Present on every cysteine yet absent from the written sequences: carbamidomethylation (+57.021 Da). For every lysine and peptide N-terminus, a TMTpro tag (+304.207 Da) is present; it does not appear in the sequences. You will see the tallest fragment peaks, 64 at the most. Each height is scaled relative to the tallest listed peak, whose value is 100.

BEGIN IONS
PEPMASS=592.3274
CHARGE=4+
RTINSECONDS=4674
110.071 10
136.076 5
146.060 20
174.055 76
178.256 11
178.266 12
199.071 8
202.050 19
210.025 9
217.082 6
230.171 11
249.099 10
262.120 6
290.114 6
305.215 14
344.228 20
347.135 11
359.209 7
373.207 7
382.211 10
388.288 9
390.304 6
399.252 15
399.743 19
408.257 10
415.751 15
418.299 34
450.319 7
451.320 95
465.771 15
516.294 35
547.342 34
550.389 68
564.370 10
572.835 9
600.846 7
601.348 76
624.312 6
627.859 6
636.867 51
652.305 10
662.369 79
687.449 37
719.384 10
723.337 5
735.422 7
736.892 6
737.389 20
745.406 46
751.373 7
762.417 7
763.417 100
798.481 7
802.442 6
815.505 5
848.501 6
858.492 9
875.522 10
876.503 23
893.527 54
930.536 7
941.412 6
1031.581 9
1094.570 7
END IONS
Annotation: 451.320 -> y1, 550.389 -> y2, 687.449 -> y3, 344.228 -> y3++, 815.505 -> y4, 408.257 -> y4++, 930.536 -> y5, 465.771 -> y5++, 1031.581 -> y6, 516.294 -> y6++, 572.835 -> y7++, 601.348 -> y8++, 636.867 -> y9++, 802.442 -> y11++, 418.299 -> b1, 547.342 -> b2, 662.369 -> b3, 763.417 -> b4, 876.503 -> b5, 1094.570 -> b6, 798.481 -> y4-NH3, 399.743 -> y4-NH3++, 627.859 -> y9-H2O++, 736.892 -> y10-H2O++, 737.389 -> y10-NH3++, 745.406 -> b4-H2O, 858.492 -> b5-H2O, 390.304 -> a1, 735.422 -> a4, 848.501 -> a5, 199.071 -> internal DT-H2O, 217.082 -> internal DT, 262.120 -> internal W[Dioxidation]A-CO, 290.114 -> internal W[Dioxidation]A, 347.135 -> internal W[Dioxidation]AG, 110.071 -> imm(H), 305.215 -> cleaved tag
Possible identities:
1) LEDTLW[Dioxidation]AGLTDQHVK | fairly high, 90%
Mods: dioxidation on W6 | Calculated mass: 2365.2775 Da | Error: +1.3 ppm | Share of listed intensity explained: 71% | Cleavages seen: 14 of 14 | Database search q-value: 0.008 | Observed mass: 2365.280 Da

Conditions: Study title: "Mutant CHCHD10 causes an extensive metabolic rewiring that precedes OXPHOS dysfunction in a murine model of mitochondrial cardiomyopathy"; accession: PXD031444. The sample was prepared from Mus musculus. Experimental condition: material: heart. Proteolytic enzyme: trypsin. The instrument was Orbitrap Fusion Lumos, and the fragmentation method was HCD.